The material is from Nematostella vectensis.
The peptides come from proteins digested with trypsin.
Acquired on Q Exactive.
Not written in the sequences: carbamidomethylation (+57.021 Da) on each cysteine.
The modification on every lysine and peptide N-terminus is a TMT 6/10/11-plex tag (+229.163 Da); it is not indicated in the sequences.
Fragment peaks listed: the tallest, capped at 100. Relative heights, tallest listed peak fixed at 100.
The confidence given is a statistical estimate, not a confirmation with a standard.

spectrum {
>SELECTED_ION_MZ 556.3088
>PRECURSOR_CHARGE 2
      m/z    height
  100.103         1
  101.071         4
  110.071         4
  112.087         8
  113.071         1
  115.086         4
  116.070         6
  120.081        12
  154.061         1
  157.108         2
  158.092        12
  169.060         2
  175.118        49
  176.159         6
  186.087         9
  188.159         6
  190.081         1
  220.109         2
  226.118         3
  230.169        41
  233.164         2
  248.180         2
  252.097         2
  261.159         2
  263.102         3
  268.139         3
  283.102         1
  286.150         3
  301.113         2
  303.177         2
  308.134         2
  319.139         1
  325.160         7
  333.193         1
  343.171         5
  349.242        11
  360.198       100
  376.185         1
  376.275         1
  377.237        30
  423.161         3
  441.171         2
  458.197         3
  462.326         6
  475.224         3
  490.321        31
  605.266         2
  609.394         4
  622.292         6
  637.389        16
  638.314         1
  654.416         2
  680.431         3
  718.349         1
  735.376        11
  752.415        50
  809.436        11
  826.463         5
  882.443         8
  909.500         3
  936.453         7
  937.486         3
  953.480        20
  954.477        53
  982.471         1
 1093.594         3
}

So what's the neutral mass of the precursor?
Result 1110.603 Da; calc: (m/z − 1.00728) × 2.

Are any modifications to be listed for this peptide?
No, nothing to report.

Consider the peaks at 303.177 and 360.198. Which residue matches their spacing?
That is a gap of 57.021, so it matches glycine (G) (residue mass 57.021).

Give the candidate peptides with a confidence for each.
- FLFDGQR	high

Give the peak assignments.
- immonium Q, 101.07
- immonium R-NH3, 112.09
- immonium F, 120.08
- y1-H2O, 157.11
- y1-NH3, 158.09
- y1, 175.12
- internal GQ, 186.09
- cleaved tag, 230.17
- internal LF-CO, 233.16
- internal LF, 261.16
- internal FD, 263.10
- y2-NH3, 286.15
- internal DGQ, 301.11
- y2, 303.18
- y3-NH3, 343.17
- a1, 349.24
- y3, 360.20
- internal LFD, 376.19
- b1, 377.24
- y4-NH3, 458.20
- a2, 462.33
- y4, 475.22
- b2, 490.32
- y5-NH3, 605.27
- a3, 609.39
- y5, 622.29
- b3, 637.39
- y6-NH3, 718.35
- y6, 735.38
- b4, 752.42
- b5, 809.44
- a6, 909.50
- b6, 937.49